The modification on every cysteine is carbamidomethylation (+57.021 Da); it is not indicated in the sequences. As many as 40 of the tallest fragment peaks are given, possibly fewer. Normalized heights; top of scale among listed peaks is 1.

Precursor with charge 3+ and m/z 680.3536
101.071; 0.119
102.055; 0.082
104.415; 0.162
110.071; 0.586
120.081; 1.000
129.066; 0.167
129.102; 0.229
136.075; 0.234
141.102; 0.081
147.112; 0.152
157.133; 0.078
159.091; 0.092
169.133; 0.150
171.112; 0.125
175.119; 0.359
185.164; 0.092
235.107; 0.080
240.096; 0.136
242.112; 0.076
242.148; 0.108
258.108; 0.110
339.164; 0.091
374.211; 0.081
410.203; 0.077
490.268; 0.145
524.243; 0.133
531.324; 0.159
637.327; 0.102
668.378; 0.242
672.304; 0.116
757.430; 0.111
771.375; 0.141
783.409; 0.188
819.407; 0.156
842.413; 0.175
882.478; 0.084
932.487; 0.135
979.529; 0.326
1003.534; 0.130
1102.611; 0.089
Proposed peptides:
  FGAHTSAVAFAPVDHTAIAR (90%)
Chemical formula: C92H139N27O26
Theoretical neutral mass: 2038.0385 Da
Mass error: +0.3 ppm
Protein match: Acetolactate synthase catalytic subunit (L490_0082, A0ABR4RL53)
Species: Bordetella bronchiseptica
Measured neutral mass: 2038.039 Da
Order taken from the database: F1-A7, F10-A11, T16-A19
Labelled peaks:
101.071; 0.119 (int. GA-CO)
102.055; 0.082 (unknown)
104.415; 0.162 (unknown)
110.071; 0.586 (imm(H))
120.081; 1.000 (imm(F))
129.066; 0.167 (int. GA)
129.102; 0.229 (unknown)
136.075; 0.234 (unknown)
141.102; 0.081 (unknown)
147.112; 0.152 (unknown)
157.133; 0.078 (unknown)
159.091; 0.092 (unknown)
169.133; 0.150 (unknown)
171.112; 0.125 (int. AV)
175.119; 0.359 (y1)
185.164; 0.092 (unknown)
235.107; 0.080 (unknown)
240.096; 0.136 (unknown)
242.112; 0.076 (unknown)
242.148; 0.108 (int. AVA)
258.108; 0.110 (unknown)
339.164; 0.091 (unknown)
374.211; 0.081 (unknown)
410.203; 0.077 (unknown)
490.268; 0.145 (y9++)
524.243; 0.133 (unknown)
531.324; 0.159 (y5)
637.327; 0.102 (unknown)
668.378; 0.242 (y6)
672.304; 0.116 (b7)
757.430; 0.111 (unknown)
771.375; 0.141 (b8)
783.409; 0.188 (y7)
819.407; 0.156 (unknown)
842.413; 0.175 (b9)
882.478; 0.084 (y8)
932.487; 0.135 (unknown)
979.529; 0.326 (y9)
1003.534; 0.130 (unknown)
1102.611; 0.089 (unknown)

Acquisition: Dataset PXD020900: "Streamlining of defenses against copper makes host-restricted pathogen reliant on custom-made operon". Taxonomy: Bordetella bronchiseptica. Experimental condition: material: cells; medium: Stainer-Scholte medium. The protease used was trypsin. The instrument in this experiment was Q Exactive.